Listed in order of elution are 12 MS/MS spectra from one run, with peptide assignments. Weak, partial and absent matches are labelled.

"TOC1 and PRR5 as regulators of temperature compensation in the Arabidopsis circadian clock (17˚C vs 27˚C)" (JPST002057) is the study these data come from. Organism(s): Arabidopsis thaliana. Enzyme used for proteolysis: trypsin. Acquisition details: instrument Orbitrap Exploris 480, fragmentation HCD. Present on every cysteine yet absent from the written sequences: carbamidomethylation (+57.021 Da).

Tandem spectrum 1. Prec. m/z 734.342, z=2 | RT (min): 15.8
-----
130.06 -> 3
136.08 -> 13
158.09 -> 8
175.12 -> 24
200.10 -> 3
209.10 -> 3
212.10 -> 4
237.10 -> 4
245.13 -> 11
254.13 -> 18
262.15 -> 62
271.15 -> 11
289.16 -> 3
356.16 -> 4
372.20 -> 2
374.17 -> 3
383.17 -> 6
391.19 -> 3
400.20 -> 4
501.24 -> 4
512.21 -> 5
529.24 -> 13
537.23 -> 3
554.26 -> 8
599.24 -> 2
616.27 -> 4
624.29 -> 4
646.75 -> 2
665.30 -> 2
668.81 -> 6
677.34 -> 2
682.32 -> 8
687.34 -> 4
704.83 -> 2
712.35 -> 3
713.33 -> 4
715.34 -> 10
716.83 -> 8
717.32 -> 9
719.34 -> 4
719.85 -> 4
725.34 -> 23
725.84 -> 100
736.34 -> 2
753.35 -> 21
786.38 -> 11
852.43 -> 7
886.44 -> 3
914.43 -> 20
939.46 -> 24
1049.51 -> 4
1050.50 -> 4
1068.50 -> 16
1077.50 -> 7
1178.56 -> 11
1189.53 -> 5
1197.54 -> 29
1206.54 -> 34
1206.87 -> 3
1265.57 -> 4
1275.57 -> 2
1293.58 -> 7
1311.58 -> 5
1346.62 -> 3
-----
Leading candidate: NREESVAQYESR
Confidence in the match: 99%
Peaks accounted for: 136.08: immonium Y; 158.09: y(1)-NH3+; 175.12: y(1)+; 200.10: internal AQ; 245.13: y(2)-NH3+; 254.13: b(2)-NH3+; 262.15: y(2)+; 271.15: b(2)+; 372.20: a(3)+; 374.17: y(3)-NH3+; 383.17: b(3)-NH3+; 391.19: y(3)+; 400.20: b(3)+; 512.21: b(4)-NH3+; 529.24: b(4)+; 537.23: y(4)-NH3+; 554.26: y(4)+; 599.24: b(5)-NH3+; 616.27: b(5)+; 665.30: y(5)-NH3+; 668.81: y(11)-NH3++; 682.32: y(5)+; 715.34: b(6)+; 725.34: p-H2O++; 725.84: p-NH3++; 753.35: y(6)+; 786.38: b(7)+; 852.43: y(7)+; 886.44: a(8)+; 914.43: b(8)+; 939.46: y(8)+; 1049.51: a(9)+; 1050.50: y(9)-H2O+; 1068.50: y(9)+; 1077.50: b(9)+; 1197.54: y(10)+; 1206.54: b(10)+; 1275.57: b(11)-H2O+; 1293.58: b(11)+

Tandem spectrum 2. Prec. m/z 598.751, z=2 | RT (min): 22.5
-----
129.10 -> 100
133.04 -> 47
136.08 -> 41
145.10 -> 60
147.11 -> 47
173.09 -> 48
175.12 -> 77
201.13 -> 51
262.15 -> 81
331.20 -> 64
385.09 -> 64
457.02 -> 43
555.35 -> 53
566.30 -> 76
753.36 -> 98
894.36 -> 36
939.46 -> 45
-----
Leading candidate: SLPMEM[Oxidation]DDSR
Confidence in the match: 55%
Other contenders: SLPM[Oxidation]EMDDSR (prob. 35%)
The site of the modification is ambiguous.
Peaks accounted for (first sequence): 175.12: y(1)+; 201.13: b(2)+; 262.15: y(2)+

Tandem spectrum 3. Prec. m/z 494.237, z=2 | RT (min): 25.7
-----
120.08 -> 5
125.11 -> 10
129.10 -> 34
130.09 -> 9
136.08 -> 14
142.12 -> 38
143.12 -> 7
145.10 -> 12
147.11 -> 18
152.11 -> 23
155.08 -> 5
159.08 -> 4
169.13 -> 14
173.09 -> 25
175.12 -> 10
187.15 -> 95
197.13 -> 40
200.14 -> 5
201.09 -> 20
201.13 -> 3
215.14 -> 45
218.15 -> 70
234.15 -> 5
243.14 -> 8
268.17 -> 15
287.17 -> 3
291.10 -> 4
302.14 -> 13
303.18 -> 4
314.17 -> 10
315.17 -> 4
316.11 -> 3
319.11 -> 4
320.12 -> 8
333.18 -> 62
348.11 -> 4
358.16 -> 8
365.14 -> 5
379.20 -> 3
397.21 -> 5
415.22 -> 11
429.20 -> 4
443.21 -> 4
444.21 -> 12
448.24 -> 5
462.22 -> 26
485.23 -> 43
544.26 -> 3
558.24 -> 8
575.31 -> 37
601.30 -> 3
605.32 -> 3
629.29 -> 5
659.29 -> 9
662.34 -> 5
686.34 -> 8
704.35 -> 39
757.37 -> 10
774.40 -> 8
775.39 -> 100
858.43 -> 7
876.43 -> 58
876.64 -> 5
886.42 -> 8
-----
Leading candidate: EGPEIEDAK
Confidence in the match: 99%
Peaks accounted for: 129.10: y(1)-H2O+; 130.09: y(1)-NH3+; 147.11: y(1)+; 159.08: a(2)+; 200.14: y(2)-H2O+; 201.13: y(2)-NH3+; 218.15: y(2)+; 315.17: y(3)-H2O+; 333.18: y(3)+; 358.16: internal IED; 397.21: internal GPEI; 429.20: internal IEDA; 444.21: y(4)-H2O+; 462.22: y(4)+; 485.23: p-H2O++; 575.31: y(5)+; 686.34: y(6)-H2O+; 704.35: y(6)+; 858.43: y(8)+

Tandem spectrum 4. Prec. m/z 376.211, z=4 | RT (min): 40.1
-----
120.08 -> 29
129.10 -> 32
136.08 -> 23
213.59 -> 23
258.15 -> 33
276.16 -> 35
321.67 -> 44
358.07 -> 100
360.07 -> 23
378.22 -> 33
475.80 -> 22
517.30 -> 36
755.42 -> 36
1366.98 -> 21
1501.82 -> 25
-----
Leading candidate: KNHVYLVMGAIEK
Confidence in the match: 90%
Peaks accounted for: 129.10: y(1)-H2O+; 136.08: immonium Y; 258.15: y(2)-H2O+; 276.16: y(2)+; 321.67: b(5)++; 378.22: b(6)++; 517.30: y(5)+; 755.42: b(6)+

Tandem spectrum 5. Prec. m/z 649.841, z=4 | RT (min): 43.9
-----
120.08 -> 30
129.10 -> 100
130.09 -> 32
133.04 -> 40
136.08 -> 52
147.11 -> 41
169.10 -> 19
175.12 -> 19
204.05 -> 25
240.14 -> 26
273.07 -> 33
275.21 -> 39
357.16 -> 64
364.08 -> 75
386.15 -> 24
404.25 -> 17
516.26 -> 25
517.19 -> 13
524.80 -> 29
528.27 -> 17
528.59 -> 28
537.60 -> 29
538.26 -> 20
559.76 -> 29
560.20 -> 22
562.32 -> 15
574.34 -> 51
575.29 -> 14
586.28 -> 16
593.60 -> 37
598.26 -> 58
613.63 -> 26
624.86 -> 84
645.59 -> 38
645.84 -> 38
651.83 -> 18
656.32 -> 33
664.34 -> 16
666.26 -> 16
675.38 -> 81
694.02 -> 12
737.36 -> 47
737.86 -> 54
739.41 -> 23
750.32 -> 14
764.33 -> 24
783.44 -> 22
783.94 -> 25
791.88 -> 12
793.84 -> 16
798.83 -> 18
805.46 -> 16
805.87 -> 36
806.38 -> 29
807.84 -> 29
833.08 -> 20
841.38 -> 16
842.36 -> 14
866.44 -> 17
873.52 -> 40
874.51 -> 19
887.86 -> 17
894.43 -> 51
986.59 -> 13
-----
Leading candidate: RYVSSATEHSAIGNHIDQLIEKK
Confidence in the match: 99%
Peaks accounted for: 129.10: y(1)-H2O+; 130.09: y(1)-NH3+; 136.08: immonium Y; 147.11: y(1)+; 275.21: y(2)+; 404.25: y(3)+; 516.26: b(9)++; 537.60: b(15)+++; 559.76: b(10)++; 575.29: b(16)+++; 586.28: b(11)-H2O++; 613.63: b(17)+++; 645.59: p-NH3++++; 645.84: p-NH3++++ iso1; 651.83: b(12)++; 656.32: b(18)+++; 664.34: b(6)+; 694.02: b(19)+++; 737.36: b(14)++; 737.86: b(14)++ iso1; 783.44: y(14)++; 783.94: y(14)++ iso1; 866.44: a(8)+; 894.43: b(8)+; 986.59: y(8)+

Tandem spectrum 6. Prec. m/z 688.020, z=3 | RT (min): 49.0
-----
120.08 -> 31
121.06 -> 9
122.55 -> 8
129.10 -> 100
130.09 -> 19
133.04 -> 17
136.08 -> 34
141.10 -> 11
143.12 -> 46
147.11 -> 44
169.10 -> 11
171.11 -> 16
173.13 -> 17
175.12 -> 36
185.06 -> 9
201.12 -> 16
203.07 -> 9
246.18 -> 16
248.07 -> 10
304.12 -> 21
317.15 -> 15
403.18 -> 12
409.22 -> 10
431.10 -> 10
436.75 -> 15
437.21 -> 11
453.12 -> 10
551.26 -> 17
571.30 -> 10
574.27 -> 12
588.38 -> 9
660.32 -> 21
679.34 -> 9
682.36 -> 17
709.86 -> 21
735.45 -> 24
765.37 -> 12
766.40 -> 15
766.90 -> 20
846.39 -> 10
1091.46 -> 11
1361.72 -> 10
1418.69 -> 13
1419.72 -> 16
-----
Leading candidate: KTSDVIGSDEGTHFTLQVK
Confidence in the match: 90%
Peaks accounted for: 120.08: immonium F; 129.10: y(1)-H2O+; 130.09: y(1)-NH3+; 147.11: y(1)+; 246.18: y(2)+; 304.12: internal TSD; 436.75: y(7)++; 571.30: y(10)-H2O++; 588.38: y(5)+; 682.36: p-NH3+++; 709.86: y(13)++; 735.45: y(6)+; 766.40: y(14)++; 766.90: y(14)++ iso1; 1418.69: y(13)+

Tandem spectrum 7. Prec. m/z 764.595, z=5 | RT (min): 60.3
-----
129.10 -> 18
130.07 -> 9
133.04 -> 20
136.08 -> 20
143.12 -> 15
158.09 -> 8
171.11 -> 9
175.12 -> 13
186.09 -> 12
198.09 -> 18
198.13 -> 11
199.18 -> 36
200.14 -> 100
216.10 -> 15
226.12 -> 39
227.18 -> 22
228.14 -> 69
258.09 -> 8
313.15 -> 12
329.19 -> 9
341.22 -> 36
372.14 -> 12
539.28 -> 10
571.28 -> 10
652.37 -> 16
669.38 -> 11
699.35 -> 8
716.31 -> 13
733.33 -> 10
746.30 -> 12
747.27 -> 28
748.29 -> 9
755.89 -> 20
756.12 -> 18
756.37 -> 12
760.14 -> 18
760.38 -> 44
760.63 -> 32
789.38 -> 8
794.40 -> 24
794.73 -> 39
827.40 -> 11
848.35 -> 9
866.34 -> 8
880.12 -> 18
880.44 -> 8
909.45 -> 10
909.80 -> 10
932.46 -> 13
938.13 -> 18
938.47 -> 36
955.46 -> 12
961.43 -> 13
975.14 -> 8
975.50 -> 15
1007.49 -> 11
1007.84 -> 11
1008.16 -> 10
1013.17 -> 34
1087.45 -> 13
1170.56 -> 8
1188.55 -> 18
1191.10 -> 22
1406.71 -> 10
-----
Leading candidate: LLNLGSALPQSSGSLPTSHHQQLLQQQQQQHMQR
Confidence in the match: 90%
Peaks accounted for: 158.09: y(1)-NH3+; 175.12: y(1)+; 198.09: internal GSA-H2O; 199.18: a(2)+; 216.10: internal GSA; 227.18: b(2)+; 313.15: internal PQS; 329.19: internal LGSA; 341.22: b(3)+; 571.28: y(4)+; 652.37: b(7)-NH3+; 699.35: y(5)+; 794.40: y(19)+++; 794.73: y(19)+++ iso1; 827.40: y(6)+; 880.12: y(22)+++; 938.13: y(24)+++; 938.47: y(24)+++ iso1; 955.46: y(7)+; 1013.17: y(26)+++; 1191.10: y(19)++; 1406.71: y(24)++

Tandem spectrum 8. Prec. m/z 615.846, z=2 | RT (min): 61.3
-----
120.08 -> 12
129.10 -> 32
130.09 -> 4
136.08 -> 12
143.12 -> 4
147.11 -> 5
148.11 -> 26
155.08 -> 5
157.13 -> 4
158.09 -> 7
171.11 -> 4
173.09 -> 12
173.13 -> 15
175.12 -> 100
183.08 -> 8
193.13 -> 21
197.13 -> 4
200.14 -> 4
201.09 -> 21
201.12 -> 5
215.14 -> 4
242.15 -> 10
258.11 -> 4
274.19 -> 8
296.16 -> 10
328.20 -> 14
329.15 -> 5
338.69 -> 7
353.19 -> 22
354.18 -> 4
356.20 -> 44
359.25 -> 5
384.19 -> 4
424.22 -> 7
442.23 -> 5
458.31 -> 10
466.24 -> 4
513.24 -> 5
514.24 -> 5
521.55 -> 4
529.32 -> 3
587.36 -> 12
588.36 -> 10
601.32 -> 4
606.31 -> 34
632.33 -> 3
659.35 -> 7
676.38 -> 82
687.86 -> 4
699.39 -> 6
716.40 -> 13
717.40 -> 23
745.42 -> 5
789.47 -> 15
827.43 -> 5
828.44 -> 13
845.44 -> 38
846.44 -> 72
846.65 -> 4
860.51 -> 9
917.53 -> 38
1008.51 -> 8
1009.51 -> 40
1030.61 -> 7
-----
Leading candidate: EALGALPLYQR
Confidence in the match: 99%
Peaks accounted for: 136.08: immonium Y; 158.09: y(1)-NH3+; 173.09: a(2)+; 183.08: b(2)-H2O+; 201.09: b(2)+; 242.15: internal ALG; 296.16: b(3)-H2O+; 338.69: y(5)++; 353.19: b(4)-H2O+; 424.22: b(5)-H2O+; 442.23: b(5)+; 466.24: y(3)+; 659.35: y(5)-NH3+; 676.38: y(5)+; 789.47: y(6)+; 860.51: y(7)+; 917.53: y(8)+; 1030.61: y(9)+

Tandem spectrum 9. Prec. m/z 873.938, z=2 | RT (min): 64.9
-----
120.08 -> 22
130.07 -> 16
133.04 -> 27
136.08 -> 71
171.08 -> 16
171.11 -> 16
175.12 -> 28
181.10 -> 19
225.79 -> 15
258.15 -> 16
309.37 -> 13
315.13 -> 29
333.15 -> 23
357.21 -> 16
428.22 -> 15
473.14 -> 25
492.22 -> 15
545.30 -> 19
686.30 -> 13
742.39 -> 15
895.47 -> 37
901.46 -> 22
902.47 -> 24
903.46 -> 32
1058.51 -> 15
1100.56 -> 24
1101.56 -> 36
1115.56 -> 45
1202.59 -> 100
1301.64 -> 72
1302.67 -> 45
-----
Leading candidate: STSGIVSGYASSNTLFR
Confidence in the match: 90%
Peaks accounted for: 120.08: immonium F; 136.08: immonium Y; 171.08: b(2)-H2O+; 171.11: internal GI; 175.12: y(1)+; 258.15: internal SGI; 315.13: b(4)-H2O+; 333.15: b(4)+; 357.21: internal SGIV; 428.22: b(5)-H2O+; 545.30: b(6)+; 895.47: y(8)+; 1058.51: y(9)+; 1115.56: y(10)+; 1202.59: y(11)+; 1301.64: y(12)+

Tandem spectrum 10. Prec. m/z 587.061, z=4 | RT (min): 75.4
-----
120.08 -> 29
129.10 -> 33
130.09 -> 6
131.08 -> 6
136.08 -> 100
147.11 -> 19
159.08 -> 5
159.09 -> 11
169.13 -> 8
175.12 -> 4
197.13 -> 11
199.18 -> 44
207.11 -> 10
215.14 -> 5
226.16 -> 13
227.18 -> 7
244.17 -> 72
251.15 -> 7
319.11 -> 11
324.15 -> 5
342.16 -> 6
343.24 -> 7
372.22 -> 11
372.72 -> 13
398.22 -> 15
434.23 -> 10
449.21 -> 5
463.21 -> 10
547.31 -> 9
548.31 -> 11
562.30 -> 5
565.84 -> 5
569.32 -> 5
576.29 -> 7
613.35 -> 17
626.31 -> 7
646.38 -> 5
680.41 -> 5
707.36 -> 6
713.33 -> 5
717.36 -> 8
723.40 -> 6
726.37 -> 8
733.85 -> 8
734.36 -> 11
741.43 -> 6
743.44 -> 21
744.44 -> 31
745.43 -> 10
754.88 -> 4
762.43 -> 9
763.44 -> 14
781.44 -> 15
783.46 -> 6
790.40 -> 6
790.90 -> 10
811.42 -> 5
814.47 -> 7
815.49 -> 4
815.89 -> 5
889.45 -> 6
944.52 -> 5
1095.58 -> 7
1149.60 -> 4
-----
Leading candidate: IIGFHGFAGNHVNSIGAYFVPK
Confidence in the match: 90%
Source protein: Jacalin-related lectin 34 (JAL34, O04310)
Peaks accounted for: 120.08: immonium F; 129.10: y(1)-H2O+; 130.09: y(1)-NH3+; 136.08: immonium Y; 147.11: y(1)+; 169.13: internal VP-CO; 197.13: internal VP; 199.18: a(2)+; 226.16: y(2)-H2O+; 227.18: b(2)+; 244.17: y(2)+; 342.16: internal GFH; 343.24: y(3)+; 576.29: b(11)++; 717.36: b(14)-H2O++; 726.37: b(14)++; 781.44: y(7)+; 811.42: b(16)++; 889.45: y(17)++; 1095.58: y(10)+

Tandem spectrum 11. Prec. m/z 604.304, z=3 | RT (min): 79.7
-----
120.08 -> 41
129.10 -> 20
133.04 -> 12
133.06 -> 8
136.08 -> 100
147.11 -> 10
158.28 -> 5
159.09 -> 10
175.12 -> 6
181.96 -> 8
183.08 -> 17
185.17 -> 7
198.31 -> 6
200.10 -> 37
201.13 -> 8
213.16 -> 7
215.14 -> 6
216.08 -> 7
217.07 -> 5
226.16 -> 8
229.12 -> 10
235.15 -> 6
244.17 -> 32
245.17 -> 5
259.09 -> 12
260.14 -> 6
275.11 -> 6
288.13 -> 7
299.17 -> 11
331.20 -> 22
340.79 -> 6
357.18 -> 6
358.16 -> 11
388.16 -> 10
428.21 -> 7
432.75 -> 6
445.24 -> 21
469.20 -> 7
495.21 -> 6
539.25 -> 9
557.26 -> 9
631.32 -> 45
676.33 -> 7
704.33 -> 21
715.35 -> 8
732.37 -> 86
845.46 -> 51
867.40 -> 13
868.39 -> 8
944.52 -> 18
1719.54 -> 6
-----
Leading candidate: AQVEEFYVITWNSPK
Confidence in the match: 99%
Peaks accounted for: 120.08: immonium F; 129.10: y(1)-H2O+; 136.08: immonium Y; 147.11: y(1)+; 159.09: immonium W; 183.08: b(2)-NH3+; 185.17: internal VI-CO; 200.10: b(2)+; 201.13: internal VE-CO; 213.16: internal VI; 215.14: internal IT; 226.16: y(2)-H2O+; 229.12: internal VE; 244.17: y(2)+; 259.09: internal EE; 299.17: b(3)+; 331.20: y(3)+; 357.18: internal QVE; 428.21: b(4)+; 445.24: y(4)+; 539.25: b(5)-H2O+; 557.26: b(5)+; 631.32: y(5)+; 676.33: a(6)+; 704.33: b(6)+; 715.35: y(6)-NH3+; 732.37: y(6)+; 845.46: y(7)+; 944.52: y(8)+

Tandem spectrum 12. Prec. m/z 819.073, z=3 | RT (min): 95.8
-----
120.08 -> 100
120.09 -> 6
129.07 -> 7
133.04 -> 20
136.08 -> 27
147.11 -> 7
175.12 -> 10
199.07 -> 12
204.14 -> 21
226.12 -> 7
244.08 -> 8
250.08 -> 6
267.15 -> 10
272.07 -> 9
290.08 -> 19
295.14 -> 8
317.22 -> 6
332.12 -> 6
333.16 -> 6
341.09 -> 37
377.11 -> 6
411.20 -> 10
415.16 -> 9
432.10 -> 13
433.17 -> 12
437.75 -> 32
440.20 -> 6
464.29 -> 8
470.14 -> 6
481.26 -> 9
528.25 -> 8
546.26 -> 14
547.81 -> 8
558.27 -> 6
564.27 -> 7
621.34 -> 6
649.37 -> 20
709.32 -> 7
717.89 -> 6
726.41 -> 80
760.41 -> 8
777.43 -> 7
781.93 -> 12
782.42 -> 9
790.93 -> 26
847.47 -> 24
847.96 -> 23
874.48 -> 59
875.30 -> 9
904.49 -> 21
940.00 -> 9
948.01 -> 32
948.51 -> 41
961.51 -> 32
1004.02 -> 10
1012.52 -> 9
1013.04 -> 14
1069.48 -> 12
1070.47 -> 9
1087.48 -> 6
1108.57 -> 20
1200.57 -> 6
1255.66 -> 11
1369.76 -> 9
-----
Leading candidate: EGYTLYCTVLFFSPQGQFLGK
Confidence in the match: 99%
Peaks accounted for: 120.08: immonium F; 133.04: immonium C(cam); 136.08: immonium Y; 147.11: y(1)+; 204.14: y(2)+; 226.12: internal PQ; 267.15: internal FF-CO; 295.14: internal FF; 317.22: y(3)+; 332.12: b(3)-H2O+; 333.16: internal GQF; 411.20: internal PQGQ; 433.17: b(4)-H2O+; 437.75: y(8)++; 464.29: y(4)+; 481.26: y(9)++; 546.26: b(5)-H2O+; 564.27: b(5)+; 649.37: y(6)+; 709.32: b(6)-H2O+; 760.41: y(7)-NH3+; 777.43: y(7)+; 874.48: y(8)+; 961.51: y(9)+; 1069.48: b(9)-H2O+; 1087.48: b(9)+; 1200.57: b(10)+; 1255.66: y(11)+